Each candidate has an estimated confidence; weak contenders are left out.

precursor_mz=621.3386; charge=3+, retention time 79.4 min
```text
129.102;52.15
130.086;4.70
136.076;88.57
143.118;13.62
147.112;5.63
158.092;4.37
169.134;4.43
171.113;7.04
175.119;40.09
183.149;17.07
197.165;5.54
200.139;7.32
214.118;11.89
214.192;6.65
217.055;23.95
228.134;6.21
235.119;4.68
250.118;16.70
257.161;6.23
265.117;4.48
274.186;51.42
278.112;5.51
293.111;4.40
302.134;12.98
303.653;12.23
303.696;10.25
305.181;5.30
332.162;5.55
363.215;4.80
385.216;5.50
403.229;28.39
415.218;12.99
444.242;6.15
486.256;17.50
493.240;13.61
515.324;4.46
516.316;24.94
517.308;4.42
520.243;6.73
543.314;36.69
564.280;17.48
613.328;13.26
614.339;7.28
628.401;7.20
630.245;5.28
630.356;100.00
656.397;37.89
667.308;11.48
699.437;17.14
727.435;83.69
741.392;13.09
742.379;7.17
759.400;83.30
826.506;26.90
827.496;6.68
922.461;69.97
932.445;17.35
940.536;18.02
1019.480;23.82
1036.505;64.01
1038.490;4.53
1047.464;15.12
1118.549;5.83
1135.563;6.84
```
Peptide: KISDVLAVNYENLEVR
Probability: 99%
Calculated monoisotopic mass: 1860.9945 Da; Intensity explained: 78%; Cleavages seen: 12 of 15; From protein: Replicative DNA helicase (dnaB, A0AAX1K1S2); Residues: 161-176; Taxon: Streptococcus mutans; Residues whose order the peaks leave open: K1-D4
Ions assigned: 136.076 -> imm. Y, 143.118 -> internal AV-28, 158.092 -> y1-17, 171.113 -> internal AV, 175.119 -> y1, 200.139 -> internal NL-28, 214.118 -> internal VN, 214.192 -> a2, 228.134 -> internal NL, 250.118 -> internal NY-28, 257.161 -> y2-17, 265.117 -> internal YE-28, 274.186 -> y2, 278.112 -> internal NY, 293.111 -> internal YE, 302.134 -> internal SDV, 385.216 -> y3-18, 403.229 -> y3, 415.218 -> internal ISDV, 444.242 -> b4, 516.316 -> y4, 520.243 -> internal YENL, 543.314 -> b5, 613.328 -> y5-17, 628.401 -> a6, 630.356 -> y5, 656.397 -> b6, 699.437 -> a7, 727.435 -> b7, 741.392 -> y6-18, 742.379 -> y6-17, 759.400 -> y6, 826.506 -> b8, 922.461 -> y7, 940.536 -> b9, 1019.480 -> y8-17, 1036.505 -> y8, 1118.549 -> y9-17, 1135.563 -> y9

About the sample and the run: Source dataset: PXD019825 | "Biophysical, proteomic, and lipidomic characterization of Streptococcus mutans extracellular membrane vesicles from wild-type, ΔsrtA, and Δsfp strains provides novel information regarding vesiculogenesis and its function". Sample origin: Streptococcus mutans serotype C. Recorded for this sample: material: cytoplasmic membrane; medium: Terleckyj defined medium; genotype: wild type. Proteolysis was carried out with trypsin. Acquired on Q Exactive HF.